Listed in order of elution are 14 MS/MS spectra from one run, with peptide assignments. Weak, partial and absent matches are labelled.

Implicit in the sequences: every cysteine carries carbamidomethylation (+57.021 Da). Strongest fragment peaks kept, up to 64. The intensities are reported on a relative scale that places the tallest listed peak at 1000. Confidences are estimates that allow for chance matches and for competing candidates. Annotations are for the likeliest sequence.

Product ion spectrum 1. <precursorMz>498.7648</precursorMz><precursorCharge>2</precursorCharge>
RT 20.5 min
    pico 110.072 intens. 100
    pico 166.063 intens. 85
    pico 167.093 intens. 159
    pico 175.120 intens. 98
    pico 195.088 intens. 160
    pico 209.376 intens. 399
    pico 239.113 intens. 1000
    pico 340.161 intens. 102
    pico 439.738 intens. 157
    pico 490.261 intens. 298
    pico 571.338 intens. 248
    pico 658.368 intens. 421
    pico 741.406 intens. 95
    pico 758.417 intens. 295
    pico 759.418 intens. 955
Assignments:
m/z 239.113: b2+
m/z 490.261: parent-NH3++
m/z 758.417: y7+
m/z 340.161: b3+
m/z 110.072: imm(H)
m/z 175.120: y1+
Sequence: THTSPVQAR (highly likely)
Cleavages seen: 3 of 8

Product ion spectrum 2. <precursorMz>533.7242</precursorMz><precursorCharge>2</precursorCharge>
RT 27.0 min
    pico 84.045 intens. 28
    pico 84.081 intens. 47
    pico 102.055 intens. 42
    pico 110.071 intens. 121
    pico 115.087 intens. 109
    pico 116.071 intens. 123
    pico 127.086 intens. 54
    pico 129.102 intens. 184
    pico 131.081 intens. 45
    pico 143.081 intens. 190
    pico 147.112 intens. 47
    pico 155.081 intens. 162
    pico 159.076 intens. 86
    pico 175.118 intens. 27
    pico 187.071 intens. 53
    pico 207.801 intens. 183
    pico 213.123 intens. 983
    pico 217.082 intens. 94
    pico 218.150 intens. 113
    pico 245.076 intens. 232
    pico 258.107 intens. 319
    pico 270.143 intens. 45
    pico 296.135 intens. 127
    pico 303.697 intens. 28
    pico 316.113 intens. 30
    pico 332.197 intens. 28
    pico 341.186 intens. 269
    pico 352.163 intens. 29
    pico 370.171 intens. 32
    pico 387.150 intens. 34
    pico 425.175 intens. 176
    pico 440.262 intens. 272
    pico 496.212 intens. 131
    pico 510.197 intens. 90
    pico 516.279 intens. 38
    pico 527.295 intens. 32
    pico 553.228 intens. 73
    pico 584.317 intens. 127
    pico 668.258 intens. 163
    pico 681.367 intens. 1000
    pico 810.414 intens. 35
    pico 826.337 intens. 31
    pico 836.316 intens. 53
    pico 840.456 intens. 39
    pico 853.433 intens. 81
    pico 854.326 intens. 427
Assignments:
m/z 213.123: y2+
m/z 854.326: b9+
m/z 425.175: b4+
m/z 668.258: b7+
m/z 496.212: b5+
m/z 296.135: b3+
m/z 116.071: y1+
m/z 110.071: imm(H)
m/z 159.076: b2+
m/z 553.228: b6+
m/z 836.316: b9-H2O+
m/z 131.081: a2+
m/z 270.143: y3+
m/z 102.055: imm(E)
m/z 84.045: imm(E-H2O)
Sequence: SAHEAGDEGPP (almost certain)
Cleavages seen: 9 of 10
Apparently also in the isolation window: AADEPGSPPAR, charge 2, m/z 534.26; its peaks: b2+ 143.081, y1+ 175.118, b3+ 258.107, b4+ 387.150, y4+ 440.262, y5+ 527.295, y6+ 584.317, y7+ 681.367

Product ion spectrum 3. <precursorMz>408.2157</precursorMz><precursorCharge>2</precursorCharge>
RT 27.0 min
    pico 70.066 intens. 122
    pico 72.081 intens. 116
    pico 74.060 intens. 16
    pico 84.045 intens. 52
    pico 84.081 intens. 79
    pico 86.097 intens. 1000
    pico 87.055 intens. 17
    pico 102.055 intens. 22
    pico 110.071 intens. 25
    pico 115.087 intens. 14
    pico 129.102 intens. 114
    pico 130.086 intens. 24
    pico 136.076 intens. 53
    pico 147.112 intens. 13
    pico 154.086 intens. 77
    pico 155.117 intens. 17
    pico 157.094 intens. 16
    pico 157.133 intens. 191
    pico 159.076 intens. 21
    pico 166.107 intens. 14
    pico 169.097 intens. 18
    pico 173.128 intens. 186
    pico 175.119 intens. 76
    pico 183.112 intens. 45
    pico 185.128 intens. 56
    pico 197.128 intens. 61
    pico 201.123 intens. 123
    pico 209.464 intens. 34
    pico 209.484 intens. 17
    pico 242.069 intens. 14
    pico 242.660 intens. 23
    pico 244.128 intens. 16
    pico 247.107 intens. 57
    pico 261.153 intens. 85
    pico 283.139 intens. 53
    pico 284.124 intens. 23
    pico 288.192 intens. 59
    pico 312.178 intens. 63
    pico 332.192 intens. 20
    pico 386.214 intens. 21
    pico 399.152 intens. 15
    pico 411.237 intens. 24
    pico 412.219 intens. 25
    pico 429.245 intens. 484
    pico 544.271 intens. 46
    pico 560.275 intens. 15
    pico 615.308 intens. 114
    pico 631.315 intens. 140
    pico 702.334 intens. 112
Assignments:
m/z 86.097: imm(L/I)
m/z 429.245: y4+
m/z 173.128: a2+
m/z 201.123: b2+
m/z 70.066: imm(P)
m/z 129.102: y1-H2O+
m/z 615.308: y6+
m/z 702.334: y7+
m/z 261.153: y2+
m/z 84.081: imm(K-NH3)
m/z 283.139: int. PAN
m/z 544.271: y5+
m/z 183.112: b2-H2O+
m/z 412.219: y4-NH3+
m/z 411.237: y4-H2O+
m/z 130.086: y1-NH3+
m/z 284.124: int. ADP
m/z 159.076: int. SA
m/z 332.192: y3+
m/z 169.097: int. PA
m/z 87.055: imm(N)
m/z 244.128: y2-NH3+
m/z 147.112: y1+
Sequence: LSADPANK (almost certain)
Cleavages seen: 7 of 7

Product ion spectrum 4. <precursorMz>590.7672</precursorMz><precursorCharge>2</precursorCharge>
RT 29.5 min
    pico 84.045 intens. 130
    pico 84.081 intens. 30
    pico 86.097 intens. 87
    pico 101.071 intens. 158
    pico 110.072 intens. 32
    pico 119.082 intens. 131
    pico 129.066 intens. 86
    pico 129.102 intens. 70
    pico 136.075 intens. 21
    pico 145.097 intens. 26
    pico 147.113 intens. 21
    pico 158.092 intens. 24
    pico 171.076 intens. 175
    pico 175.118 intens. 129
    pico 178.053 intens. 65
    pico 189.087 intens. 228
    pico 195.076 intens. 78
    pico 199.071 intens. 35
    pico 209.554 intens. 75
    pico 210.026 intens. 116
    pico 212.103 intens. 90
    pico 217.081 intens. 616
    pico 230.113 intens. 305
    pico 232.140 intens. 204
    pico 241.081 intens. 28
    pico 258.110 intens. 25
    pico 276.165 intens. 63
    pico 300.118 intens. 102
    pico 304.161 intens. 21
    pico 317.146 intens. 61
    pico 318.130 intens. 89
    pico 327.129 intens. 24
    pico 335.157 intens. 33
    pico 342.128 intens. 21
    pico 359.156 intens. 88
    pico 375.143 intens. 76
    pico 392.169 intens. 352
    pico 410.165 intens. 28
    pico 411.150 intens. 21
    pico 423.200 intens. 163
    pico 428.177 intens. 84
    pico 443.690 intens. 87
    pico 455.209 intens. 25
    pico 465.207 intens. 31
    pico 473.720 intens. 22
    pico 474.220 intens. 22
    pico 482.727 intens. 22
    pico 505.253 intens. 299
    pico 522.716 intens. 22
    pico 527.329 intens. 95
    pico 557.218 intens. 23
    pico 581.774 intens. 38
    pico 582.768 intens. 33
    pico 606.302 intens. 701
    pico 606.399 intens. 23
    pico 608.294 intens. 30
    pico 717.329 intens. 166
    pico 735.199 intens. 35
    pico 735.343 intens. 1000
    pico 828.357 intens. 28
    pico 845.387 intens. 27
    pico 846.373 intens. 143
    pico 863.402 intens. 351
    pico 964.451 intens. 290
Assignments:
m/z 735.343: y6+
m/z 606.302: y5+
m/z 217.081: b2+
m/z 392.169: y3+
m/z 863.402: y7+
m/z 230.113: int. TQ
m/z 505.253: y4+
m/z 964.451: y8+
m/z 189.087: a2+
m/z 232.140: y2+
m/z 717.329: y6-H2O+
m/z 423.200: y7-H2O++
m/z 101.071: imm(Q)
m/z 846.373: y7-NH3+
m/z 84.045: imm(E-H2O)
m/z 175.118: y1+
m/z 300.118: b3-H2O+
m/z 212.103: int. TQ-H2O
m/z 318.130: b3+
m/z 359.156: int. TQE
m/z 86.097: imm(L/I)
m/z 428.177: b4-H2O+
m/z 375.143: y3-NH3+
m/z 199.071: b2-H2O+
m/z 845.387: y7-H2O+
m/z 258.110: int. QE
m/z 158.092: y1-NH3+
m/z 557.218: b5-H2O+
m/z 474.220: y8-NH3++
m/z 473.720: y8-H2O++
m/z 482.727: y8++
Sequence: TDTQETLCGR (almost certain)
Cleavages seen: 8 of 9

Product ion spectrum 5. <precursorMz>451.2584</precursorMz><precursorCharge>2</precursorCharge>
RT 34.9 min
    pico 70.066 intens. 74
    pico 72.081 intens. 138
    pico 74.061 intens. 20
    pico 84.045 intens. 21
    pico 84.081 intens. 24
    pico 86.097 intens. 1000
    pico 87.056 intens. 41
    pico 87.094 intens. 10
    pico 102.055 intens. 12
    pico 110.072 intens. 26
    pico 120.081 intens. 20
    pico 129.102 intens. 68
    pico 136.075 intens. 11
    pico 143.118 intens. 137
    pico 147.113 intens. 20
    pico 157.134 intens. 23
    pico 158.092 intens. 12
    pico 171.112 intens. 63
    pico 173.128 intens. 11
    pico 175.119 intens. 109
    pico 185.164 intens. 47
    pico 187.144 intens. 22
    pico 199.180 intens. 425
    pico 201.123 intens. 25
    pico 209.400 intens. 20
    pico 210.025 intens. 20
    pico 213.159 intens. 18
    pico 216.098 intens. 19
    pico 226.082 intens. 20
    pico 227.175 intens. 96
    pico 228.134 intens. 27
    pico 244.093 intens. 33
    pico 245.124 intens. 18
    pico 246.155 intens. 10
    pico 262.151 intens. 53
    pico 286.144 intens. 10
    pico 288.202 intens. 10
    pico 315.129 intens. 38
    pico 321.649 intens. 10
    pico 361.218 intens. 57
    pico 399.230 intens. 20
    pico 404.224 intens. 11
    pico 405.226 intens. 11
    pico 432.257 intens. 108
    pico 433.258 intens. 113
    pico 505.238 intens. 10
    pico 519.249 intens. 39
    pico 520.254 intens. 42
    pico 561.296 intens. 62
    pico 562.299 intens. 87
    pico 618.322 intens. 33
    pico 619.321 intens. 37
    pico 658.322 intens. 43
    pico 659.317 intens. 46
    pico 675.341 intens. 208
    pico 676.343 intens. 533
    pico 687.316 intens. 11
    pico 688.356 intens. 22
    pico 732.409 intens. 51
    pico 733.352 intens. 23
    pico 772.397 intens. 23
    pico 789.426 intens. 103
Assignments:
m/z 86.097: imm(L/I)
m/z 199.180: a2+
m/z 675.341: y6+
m/z 72.081: imm(V)
m/z 143.118: int. AV-CO
m/z 175.119: y1+
m/z 432.257: y4+
m/z 227.175: b2+
m/z 171.112: int. AV
m/z 561.296: y5+
m/z 361.218: y3+
m/z 262.151: y2+
m/z 87.056: imm(N)
m/z 315.129: int. NEA
m/z 244.093: int. NE
m/z 228.134: int. LN
m/z 84.045: imm(E-H2O)
m/z 226.082: int. NE-H2O
m/z 216.098: int. NE-CO
m/z 245.124: y2-NH3+
m/z 158.092: y1-NH3+
m/z 102.055: imm(E)
Sequence: LLNEAVSR (almost certain)
Cleavages seen: 6 of 7

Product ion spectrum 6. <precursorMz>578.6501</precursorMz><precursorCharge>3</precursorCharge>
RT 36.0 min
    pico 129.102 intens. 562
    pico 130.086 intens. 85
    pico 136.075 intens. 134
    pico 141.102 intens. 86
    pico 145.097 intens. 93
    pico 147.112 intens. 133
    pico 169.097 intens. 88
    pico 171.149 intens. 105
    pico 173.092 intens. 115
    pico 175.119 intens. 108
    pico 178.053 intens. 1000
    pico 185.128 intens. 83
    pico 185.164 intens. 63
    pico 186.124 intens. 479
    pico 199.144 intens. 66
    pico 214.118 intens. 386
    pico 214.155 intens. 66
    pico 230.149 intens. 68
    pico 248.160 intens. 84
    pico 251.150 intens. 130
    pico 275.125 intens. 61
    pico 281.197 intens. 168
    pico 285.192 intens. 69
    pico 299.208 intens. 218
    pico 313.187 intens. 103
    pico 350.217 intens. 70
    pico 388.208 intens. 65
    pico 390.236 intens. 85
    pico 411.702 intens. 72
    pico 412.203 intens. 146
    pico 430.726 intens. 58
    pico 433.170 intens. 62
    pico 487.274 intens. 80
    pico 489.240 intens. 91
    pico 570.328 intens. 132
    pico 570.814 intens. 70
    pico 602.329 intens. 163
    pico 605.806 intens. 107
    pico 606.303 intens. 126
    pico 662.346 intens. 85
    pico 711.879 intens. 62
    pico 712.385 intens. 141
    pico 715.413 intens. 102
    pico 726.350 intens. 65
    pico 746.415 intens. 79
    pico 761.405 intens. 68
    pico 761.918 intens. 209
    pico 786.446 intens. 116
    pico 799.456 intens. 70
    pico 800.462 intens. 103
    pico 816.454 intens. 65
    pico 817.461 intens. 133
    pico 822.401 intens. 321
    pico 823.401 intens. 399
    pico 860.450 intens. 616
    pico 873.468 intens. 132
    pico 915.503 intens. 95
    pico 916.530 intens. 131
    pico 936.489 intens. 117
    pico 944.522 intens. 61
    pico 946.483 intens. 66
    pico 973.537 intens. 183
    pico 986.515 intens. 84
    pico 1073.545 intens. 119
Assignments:
m/z 129.102: y1-H2O+
m/z 186.124: a3+
m/z 214.118: b3+
m/z 822.401: y8+
m/z 136.075: imm(Y)
m/z 147.112: y1+
m/z 313.187: b4+
m/z 130.086: y1-NH3+
m/z 390.236: y4+
m/z 248.160: y2+
m/z 487.274: int. VIHH
m/z 411.702: y8++
m/z 799.456: b8+
m/z 350.217: int. VIH
m/z 285.192: a4+
m/z 230.149: y2-H2O+
m/z 388.208: int. IHH
m/z 433.170: int. PGYD
Sequence: GGVVVIHHLPGYDAATK (highly likely)
Cleavages seen: 7 of 16

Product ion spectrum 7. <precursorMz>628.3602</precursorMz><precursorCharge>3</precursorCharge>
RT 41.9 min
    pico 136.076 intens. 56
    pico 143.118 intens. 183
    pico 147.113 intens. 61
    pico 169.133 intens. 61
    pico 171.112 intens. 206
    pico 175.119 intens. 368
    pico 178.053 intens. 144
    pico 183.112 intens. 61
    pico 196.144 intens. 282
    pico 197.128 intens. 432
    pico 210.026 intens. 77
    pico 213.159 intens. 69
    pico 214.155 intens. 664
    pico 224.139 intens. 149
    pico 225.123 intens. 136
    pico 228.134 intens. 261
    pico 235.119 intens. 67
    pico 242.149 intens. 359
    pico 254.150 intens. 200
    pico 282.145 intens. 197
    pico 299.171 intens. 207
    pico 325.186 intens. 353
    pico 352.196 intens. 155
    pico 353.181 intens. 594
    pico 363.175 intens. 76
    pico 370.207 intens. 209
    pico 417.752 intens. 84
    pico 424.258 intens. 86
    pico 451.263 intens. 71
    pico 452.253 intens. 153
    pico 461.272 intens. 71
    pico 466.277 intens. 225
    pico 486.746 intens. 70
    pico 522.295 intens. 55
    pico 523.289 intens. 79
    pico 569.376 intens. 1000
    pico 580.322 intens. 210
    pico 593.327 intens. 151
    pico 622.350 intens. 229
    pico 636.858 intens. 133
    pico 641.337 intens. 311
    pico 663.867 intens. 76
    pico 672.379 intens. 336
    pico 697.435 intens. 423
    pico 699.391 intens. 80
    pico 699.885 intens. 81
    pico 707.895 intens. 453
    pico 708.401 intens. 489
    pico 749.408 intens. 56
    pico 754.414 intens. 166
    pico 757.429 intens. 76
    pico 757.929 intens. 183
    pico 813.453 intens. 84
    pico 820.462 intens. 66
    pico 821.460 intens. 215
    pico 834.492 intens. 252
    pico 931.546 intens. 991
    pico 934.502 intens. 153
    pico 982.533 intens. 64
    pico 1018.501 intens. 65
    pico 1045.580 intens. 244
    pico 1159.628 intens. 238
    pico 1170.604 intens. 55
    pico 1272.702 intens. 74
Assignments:
m/z 569.376: y5+
m/z 931.546: y8+
m/z 214.155: a2+
m/z 353.181: b4-NH3+
m/z 708.401: y13++ isotope
m/z 707.895: y13++
m/z 697.435: y6+
m/z 175.119: y1+
m/z 242.149: b2+
m/z 672.379: y12++
m/z 228.134: int. LN
m/z 834.492: y7+
m/z 1045.580: y9+
m/z 1159.628: y10+
m/z 622.350: parent-H2O+++
m/z 466.277: y8++
m/z 821.460: y16++
m/z 580.322: y10++
m/z 370.207: b4+
m/z 299.171: b3+
m/z 171.112: int. LG
m/z 282.145: b3-NH3+
m/z 143.118: int. LG-CO
m/z 352.196: b4-H2O+
m/z 452.253: b5-NH3+
m/z 934.502: b10-H2O+
m/z 224.139: b2-H2O+
m/z 225.123: b2-NH3+
m/z 636.858: y11++
m/z 417.752: y7++
m/z 699.391: y13-NH3++
m/z 757.429: y14++
m/z 663.867: y12-NH3++
m/z 363.175: int. PHQ
m/z 1272.702: y11+
m/z 451.263: b5-H2O+
m/z 235.119: int. PH
m/z 820.462: b9-H2O+
m/z 522.295: b6-H2O+
Sequence: QLGAVAALNNPHQPALLR (almost certain)
Cleavages seen: 13 of 17

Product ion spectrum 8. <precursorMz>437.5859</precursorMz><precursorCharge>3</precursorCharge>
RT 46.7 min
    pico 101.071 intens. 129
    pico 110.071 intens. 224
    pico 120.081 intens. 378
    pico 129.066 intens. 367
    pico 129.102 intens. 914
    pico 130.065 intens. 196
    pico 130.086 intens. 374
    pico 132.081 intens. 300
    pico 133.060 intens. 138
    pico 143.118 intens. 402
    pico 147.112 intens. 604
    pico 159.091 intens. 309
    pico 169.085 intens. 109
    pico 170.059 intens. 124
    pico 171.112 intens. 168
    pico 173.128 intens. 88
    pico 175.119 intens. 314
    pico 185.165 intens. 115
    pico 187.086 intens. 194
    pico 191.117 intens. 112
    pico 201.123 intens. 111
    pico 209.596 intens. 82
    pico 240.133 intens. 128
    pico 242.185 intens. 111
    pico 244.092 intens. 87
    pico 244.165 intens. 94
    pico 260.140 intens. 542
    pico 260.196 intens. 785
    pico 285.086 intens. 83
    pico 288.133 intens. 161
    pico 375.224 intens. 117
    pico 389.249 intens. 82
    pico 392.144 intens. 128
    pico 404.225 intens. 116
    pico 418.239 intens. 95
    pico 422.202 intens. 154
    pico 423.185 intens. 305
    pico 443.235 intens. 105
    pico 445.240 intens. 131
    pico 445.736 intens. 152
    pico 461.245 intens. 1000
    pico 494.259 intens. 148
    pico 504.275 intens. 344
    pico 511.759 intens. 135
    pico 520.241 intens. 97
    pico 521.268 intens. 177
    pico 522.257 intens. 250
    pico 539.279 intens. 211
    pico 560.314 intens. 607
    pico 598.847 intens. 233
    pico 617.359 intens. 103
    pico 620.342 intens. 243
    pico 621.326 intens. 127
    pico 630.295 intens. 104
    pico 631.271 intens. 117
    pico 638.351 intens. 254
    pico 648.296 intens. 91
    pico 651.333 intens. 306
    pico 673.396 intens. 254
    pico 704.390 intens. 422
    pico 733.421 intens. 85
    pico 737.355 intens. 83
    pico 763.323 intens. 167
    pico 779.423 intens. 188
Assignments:
m/z 461.245: y4+
m/z 560.314: y5+
m/z 175.119: y1+
m/z 423.185: b4-NH3+
m/z 638.351: b6+
m/z 673.396: y6+
m/z 522.257: b5-NH3+
m/z 620.342: b6-H2O+
m/z 539.279: b5+
m/z 521.268: b5-H2O+
m/z 422.202: b4-H2O+
m/z 101.071: a1+
m/z 621.326: b6-NH3+
m/z 404.225: y3+
m/z 443.235: y4-H2O+
m/z 733.421: b7-H2O+
Sequence: QPVDVVLVGTQR (almost certain)
Cleavages seen: 6 of 11
Apparently also in the isolation window: GLSLDITR, charge 2, m/z 437.75; its peaks: b2+ 171.112, y3+ 389.249, y4+ 504.275, y5+ 617.359, y6+ 704.390

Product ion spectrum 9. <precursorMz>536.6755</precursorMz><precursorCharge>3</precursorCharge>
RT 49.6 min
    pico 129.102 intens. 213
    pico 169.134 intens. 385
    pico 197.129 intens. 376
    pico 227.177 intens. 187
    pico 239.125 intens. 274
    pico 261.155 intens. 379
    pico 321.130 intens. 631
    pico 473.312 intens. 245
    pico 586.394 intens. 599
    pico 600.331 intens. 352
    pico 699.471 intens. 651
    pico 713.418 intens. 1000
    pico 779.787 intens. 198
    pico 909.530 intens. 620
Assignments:
m/z 713.418: b7+
m/z 699.471: y6+
m/z 909.530: b9+
m/z 586.394: y5+
m/z 169.134: int. PV-CO
m/z 261.155: y2+
m/z 197.129: int. PV
m/z 600.331: b6+
m/z 473.312: y4+
m/z 129.102: y1-H2O+
m/z 227.177: int. IL
Sequence: KTLEAGLPVILLVNK (highly likely)
Cleavages seen: 6 of 14

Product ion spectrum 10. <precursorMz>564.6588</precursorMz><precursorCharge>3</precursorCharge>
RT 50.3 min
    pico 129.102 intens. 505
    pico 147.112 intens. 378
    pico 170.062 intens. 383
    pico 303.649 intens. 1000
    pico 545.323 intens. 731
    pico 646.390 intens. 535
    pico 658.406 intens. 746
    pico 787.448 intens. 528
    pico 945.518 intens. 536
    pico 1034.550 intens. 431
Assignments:
m/z 658.406: y6+
m/z 545.323: y5+
m/z 945.518: y9+
m/z 646.390: b6+
m/z 787.448: y7+
m/z 129.102: y1-H2O+
m/z 1034.550: b10+
m/z 147.112: y1+
Sequence: KLFGSITSAEIVDAIK (highly likely)
Cleavages seen: 6 of 15

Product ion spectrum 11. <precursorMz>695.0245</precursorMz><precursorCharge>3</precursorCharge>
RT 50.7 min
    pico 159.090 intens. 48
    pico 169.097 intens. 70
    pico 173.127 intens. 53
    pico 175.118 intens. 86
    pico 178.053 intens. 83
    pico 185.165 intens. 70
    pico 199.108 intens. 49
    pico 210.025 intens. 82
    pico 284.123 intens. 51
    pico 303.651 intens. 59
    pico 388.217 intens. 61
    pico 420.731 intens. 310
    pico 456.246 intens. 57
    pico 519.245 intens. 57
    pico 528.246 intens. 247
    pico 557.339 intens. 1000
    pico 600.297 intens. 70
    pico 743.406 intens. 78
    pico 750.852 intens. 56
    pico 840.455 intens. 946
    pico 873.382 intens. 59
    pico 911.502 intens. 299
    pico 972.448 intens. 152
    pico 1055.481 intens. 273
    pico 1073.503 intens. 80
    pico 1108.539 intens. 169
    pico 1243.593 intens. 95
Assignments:
m/z 557.339: y5+
m/z 840.455: y8+
m/z 420.731: y8++
m/z 911.502: y9+
m/z 1055.481: b10-H2O+
m/z 528.246: b10-H2O++
m/z 972.448: b9+
m/z 1243.593: b12+
m/z 175.118: y1+
m/z 1073.503: b10+
m/z 743.406: y7+
m/z 169.097: int. AP
m/z 873.382: b8+
m/z 456.246: y9++
m/z 284.123: int. PAD
m/z 159.090: imm(W)
Sequence: AGTDGREWVTVAPADPATLR (highly likely)
Cleavages seen: 8 of 19

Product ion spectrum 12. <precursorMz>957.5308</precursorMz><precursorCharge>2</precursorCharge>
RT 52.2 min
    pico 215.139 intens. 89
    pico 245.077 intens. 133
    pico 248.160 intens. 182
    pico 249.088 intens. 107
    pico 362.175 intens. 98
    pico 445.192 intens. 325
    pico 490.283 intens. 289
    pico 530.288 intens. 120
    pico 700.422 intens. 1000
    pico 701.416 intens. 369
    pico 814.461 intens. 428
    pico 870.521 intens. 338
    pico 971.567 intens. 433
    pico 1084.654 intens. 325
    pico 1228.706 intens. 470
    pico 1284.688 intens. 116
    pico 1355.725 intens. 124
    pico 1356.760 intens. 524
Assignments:
m/z 700.422: y6+
m/z 1356.760: y14+
m/z 1228.706: y12+
m/z 971.567: y9+
m/z 870.521: y8+
m/z 445.192: b4+
m/z 1084.654: y10+
m/z 490.283: y4+
m/z 248.160: y2+
m/z 245.077: int. DE
m/z 215.139: int. LT
Sequence: LSDELGAGSLTGLPIIETK (highly likely)
Cleavages seen: 9 of 18

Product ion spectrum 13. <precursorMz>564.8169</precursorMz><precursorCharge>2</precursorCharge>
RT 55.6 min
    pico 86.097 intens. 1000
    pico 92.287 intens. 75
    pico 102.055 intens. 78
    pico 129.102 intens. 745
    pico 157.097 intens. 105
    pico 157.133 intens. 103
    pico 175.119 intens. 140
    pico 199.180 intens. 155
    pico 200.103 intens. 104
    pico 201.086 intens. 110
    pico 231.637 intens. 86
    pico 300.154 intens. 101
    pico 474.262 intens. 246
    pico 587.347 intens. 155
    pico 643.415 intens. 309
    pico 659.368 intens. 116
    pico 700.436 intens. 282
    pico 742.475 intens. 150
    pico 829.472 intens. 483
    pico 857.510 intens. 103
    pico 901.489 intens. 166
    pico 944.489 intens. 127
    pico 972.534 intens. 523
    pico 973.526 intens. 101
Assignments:
m/z 86.097: imm(L/I)
m/z 829.472: y7+
m/z 700.436: y6+
m/z 474.262: y4+
m/z 587.347: y5+
m/z 175.119: y1+
m/z 201.086: b2+
m/z 300.154: b3+
m/z 102.055: a1+
Sequence: EAVELLDALR (almost certain)
Cleavages seen: 6 of 9

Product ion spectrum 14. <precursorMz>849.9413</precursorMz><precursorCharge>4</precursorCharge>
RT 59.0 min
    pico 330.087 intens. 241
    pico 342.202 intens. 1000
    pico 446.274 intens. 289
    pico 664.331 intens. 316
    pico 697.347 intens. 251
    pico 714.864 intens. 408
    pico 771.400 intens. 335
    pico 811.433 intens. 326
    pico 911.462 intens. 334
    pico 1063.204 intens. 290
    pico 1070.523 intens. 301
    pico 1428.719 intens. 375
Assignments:
m/z 342.202: b3+
m/z 811.433: y7+
m/z 446.274: y4+
Sequence: IVELVNPDHTFVDLTYLTGSIEEHLDLTGR (about even)

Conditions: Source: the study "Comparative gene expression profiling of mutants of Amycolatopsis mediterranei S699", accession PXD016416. Sample from Amycolatopsis mediterranei S699. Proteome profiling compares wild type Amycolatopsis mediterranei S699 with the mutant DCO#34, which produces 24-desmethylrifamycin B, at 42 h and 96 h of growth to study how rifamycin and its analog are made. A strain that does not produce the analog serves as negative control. The proteins had been digested by trypsin. Measurements were performed with Q Exactive as the instrument.